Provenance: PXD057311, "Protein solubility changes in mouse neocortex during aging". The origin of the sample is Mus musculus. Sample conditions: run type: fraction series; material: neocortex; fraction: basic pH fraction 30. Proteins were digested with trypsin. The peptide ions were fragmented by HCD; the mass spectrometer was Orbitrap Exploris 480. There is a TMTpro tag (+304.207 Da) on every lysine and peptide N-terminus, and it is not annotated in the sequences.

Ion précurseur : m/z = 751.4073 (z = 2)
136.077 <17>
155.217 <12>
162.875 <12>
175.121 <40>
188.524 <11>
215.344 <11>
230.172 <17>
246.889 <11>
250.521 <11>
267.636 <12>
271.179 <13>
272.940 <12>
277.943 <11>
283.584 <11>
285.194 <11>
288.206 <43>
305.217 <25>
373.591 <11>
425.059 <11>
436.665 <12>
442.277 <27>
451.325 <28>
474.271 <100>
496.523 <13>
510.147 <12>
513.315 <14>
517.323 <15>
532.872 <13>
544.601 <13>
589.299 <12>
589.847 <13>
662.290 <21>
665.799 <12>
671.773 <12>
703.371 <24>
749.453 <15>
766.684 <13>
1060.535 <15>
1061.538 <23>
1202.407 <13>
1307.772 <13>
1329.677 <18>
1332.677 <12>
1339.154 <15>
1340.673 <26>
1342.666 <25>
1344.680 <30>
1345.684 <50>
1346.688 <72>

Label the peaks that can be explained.
175.121 = y1; 288.206 = y2; 474.271 = y4; 589.299 = y5; 1060.535 = y10; 442.277 = b1; 513.315 = b2; 271.179 = y2-NH3; 305.217 = whole tag

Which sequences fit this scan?
HATGIEDGELR, probability 0.99